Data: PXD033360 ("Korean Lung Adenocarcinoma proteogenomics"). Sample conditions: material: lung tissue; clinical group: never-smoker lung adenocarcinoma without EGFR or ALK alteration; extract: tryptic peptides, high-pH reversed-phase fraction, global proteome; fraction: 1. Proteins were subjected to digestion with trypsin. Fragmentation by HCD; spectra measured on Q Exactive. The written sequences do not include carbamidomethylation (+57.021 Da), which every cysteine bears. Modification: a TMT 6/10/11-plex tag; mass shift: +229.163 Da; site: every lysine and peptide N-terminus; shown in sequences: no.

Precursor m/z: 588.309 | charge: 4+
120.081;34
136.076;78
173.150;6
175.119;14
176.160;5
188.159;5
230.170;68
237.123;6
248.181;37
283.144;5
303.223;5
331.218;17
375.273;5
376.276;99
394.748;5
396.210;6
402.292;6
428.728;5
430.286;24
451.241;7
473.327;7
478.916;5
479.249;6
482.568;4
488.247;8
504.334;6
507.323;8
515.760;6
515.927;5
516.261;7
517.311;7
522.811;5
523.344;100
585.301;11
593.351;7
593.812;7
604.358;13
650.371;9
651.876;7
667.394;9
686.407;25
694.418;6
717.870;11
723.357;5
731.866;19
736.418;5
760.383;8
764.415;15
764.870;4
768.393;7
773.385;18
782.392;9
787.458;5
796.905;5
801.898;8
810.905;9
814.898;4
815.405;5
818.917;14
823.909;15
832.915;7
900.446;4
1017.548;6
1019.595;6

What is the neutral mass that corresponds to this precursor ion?
2349.207 Da, found by subtracting 1.00728 from the m/z and multiplying the difference by 4.

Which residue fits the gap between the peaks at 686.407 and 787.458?
Spacing 101.051 -> threonine (T), residue mass 101.048.

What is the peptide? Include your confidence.
TVYGNHERFETTYFK 99%

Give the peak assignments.
120.081 F immonium; 136.076 Y immonium; 230.170 tag ion; 303.223 a1; 331.218 b1; 376.276 y1; 396.210 b8³⁺; 402.292 a2; 430.286 b2; 451.241 b6²⁺; 488.247 b10³⁺; 515.760 b7²⁺; 516.261 b7²⁺ isotope; 523.344 y2; 585.301 b8-NH3²⁺; 593.351 b3; 593.812 b8²⁺; 650.371 b4; 686.407 y3; 723.357 b10-NH3²⁺; 731.866 b10²⁺; 736.418 a5; 764.415 b5; 773.385 b11-H2O²⁺; 782.392 b11²⁺; 787.458 y4; 823.909 b12-H2O²⁺; 832.915 b12²⁺; 1017.548 y6

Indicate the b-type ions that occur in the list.
b1, b2, b3, b4, b5, b6, b7, b8, b10, b11 and b12.

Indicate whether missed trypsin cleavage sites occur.
Total missed: 1 (after R8).